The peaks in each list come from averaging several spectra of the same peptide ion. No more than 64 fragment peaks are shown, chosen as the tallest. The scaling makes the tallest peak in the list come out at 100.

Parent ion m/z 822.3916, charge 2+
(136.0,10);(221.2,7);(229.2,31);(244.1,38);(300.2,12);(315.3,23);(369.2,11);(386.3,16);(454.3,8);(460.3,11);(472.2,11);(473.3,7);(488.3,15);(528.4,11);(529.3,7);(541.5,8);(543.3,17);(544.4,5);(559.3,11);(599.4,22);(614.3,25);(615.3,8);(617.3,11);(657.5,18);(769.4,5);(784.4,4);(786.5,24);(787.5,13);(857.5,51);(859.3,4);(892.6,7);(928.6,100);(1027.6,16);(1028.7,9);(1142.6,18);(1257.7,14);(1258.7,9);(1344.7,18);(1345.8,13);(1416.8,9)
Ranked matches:
#1 EVASDDVAAEEAAAAPK - almost certain, 99%
Mods: none; Molecular formula: C68H110N18O29; Calculated monoisotopic mass: 1642.7686 Da; Explained intensity: 69%; Backbone bonds with an ion: 13 of 16; Protein's organism: Zea mays; Order not shown by the fragments: E1-V2, P16-K17
Peak identities: b2 at 229.2, y2 at 244.1, b3 at 300.2, y3 at 315.3, b4-H2O or y4-NH3 at 369.2, y4 at 386.3, y6 at 528.4, b6-H2O at 599.4, b6 at 617.3, y7 at 657.5, y8 at 786.5, y9 at 857.5, y10 at 928.6, y11 at 1027.6, y11+i at 1028.7, y12 at 1142.6, y13 at 1257.7, y14 at 1344.7, y14+i at 1345.8

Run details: The sample derives from Zea mays. For these spectra the fragmentation method was HCD. Low-resolution MS/MS; allow 0.5 m/z on fragment masses.